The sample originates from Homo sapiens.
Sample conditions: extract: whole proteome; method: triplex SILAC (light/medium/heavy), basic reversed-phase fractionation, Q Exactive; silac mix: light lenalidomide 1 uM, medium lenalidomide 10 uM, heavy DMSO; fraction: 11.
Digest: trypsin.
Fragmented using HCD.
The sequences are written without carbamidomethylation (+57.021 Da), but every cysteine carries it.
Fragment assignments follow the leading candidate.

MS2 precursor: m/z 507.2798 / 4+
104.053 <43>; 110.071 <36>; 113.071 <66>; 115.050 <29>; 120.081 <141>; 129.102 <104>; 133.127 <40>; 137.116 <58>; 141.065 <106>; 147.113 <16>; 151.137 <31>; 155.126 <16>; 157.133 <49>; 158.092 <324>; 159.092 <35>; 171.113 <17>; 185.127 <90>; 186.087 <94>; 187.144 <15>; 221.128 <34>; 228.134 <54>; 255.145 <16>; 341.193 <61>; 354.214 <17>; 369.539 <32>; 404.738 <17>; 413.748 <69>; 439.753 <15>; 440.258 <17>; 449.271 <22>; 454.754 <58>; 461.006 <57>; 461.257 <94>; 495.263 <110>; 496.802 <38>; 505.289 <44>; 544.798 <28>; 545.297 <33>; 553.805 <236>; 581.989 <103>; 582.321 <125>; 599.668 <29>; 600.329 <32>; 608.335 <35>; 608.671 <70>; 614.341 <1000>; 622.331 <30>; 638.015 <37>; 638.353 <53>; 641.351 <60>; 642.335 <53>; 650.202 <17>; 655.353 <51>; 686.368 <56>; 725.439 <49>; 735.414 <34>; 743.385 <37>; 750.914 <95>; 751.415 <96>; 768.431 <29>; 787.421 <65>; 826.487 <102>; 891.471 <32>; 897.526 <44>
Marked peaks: a2 = 158.092, b2 = 186.087, a3 = 255.145, internal PSR = 341.193, y10³⁺ = 369.539, y8²⁺ = 454.754, y17⁴⁺ = 461.006, y17⁴⁺ isotope = 461.257, y10-H2O²⁺ = 544.798, y10-NH3²⁺ = 545.297, y10²⁺ = 553.805, y16³⁺ = 581.989, y16³⁺ isotope = 582.321, b12²⁺ = 608.335, y17³⁺ = 614.341, internal PSRPPS = 622.331, y18³⁺ = 638.015, y18³⁺ isotope = 638.353, y6 = 655.353, b13²⁺ = 686.368, y14²⁺ = 750.914, y14²⁺ isotope = 751.415, y8-NH3 = 891.471
Suggested sequence: NAPSRPPSLPTPRPASQPR
Confidence: secure, 99%
Modifications: none; Molecular formula: C87H144N30O26; Monoisotopic mass: 2025.0868 Da; Mass error: +1.6 ppm; Taxon: Homo sapiens